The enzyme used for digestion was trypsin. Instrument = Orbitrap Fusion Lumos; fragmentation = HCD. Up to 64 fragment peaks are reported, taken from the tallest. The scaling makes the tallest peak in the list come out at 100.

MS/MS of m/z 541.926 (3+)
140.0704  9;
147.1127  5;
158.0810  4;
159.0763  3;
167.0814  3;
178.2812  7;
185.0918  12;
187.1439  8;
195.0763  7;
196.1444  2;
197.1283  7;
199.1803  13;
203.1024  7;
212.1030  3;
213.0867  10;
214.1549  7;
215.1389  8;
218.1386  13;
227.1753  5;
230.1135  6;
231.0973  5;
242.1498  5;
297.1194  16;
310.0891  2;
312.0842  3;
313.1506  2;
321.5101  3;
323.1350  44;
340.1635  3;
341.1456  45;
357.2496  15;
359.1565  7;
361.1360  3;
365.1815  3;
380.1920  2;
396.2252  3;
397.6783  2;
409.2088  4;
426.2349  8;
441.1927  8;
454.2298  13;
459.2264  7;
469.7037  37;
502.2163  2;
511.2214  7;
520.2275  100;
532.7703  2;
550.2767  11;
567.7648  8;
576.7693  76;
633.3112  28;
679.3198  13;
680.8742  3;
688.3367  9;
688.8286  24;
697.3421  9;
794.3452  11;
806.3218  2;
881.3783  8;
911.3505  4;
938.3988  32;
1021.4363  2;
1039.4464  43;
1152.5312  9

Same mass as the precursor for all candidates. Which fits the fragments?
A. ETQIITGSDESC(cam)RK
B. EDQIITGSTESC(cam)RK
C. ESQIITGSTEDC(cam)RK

Result: A, ETQIITGSDESC(cam)RK. Matched b and y ion counts: 18 for A, 4 for B and 1 for C.

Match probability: 99%
Annotation:
mz,ion
147.1127,y1
159.0763,internal-TG
187.1439,internal-IT-CO
197.1283,internal-IT-H2O
199.1803,internal-II-CO
203.1024,a2
212.1030,internal-TQ-H2O
213.0867,b2-H2O
214.1549,internal-QI-CO
215.1389,internal-IT
227.1753,internal-II
230.1135,internal-TQ
231.0973,b2
242.1498,internal-QI
340.1635,y5(2+)
341.1456,b3-H2O
359.1565,b3
361.1360,internal-TGSD
397.6783,y6(2+)
441.1927,y7(2+)
454.2298,b4-H2O
469.7037,y8(2+)
511.2214,y9-H2O(2+)
520.2275,y9(2+)
550.2767,y4
567.7648,y10-H2O(2+)
576.7693,y10(2+)
633.3112,y11(2+)
679.3198,y5
688.3367,y12-H2O(2+)
688.8286,y12-NH3(2+)
697.3421,y12(2+)
794.3452,y6
881.3783,y7
938.3988,y8
1021.4363,y9-H2O
1039.4464,y9
1152.5312,y10